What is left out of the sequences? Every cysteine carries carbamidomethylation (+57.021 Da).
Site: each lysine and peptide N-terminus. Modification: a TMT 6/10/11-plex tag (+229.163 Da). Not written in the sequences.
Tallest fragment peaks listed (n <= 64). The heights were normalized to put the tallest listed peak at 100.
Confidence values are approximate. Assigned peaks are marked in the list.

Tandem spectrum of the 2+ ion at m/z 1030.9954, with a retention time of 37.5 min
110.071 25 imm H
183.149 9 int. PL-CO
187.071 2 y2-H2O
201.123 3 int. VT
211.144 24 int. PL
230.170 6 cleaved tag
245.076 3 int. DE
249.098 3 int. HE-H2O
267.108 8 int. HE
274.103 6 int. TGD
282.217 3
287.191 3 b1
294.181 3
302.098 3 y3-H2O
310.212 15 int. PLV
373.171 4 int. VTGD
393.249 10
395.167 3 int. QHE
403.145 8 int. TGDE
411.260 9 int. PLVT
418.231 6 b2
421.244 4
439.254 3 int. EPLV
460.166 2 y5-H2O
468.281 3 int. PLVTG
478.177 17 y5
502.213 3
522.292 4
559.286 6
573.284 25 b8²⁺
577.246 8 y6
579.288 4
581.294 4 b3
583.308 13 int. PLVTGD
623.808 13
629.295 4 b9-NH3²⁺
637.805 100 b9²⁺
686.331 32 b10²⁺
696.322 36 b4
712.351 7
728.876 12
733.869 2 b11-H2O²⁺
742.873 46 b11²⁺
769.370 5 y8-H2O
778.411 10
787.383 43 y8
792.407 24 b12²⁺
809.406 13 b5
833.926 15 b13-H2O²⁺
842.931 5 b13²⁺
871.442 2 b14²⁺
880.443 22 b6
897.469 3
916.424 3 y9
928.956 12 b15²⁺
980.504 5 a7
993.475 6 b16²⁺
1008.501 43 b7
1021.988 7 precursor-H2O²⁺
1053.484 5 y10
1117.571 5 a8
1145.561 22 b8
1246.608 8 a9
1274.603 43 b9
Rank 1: GMYDLAQHEPLVTGDEG
Confidence in the match: near certain, 99%
Mods: only the fixed ones
Molecular formula: C86[13C]4H138N21[15N]O31S
Calculated mass: 2059.9724 Da
Error: +1.9 ppm
Intensity explained: 90%
Bond coverage: 16 of 16
Organism: Oceanidesulfovibrio marinus
Residues whose order the peaks leave open: none

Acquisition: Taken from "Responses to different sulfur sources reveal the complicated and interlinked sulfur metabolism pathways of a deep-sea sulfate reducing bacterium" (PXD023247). Sample source (organism): Oceanidesulfovibrio marinus. The sample: run type: fraction series; strain: CS1; material: cells. Cleavage enzyme: trypsin. The measurements used Q Exactive Plus as the mass spectrometer and HCD for fragmentation.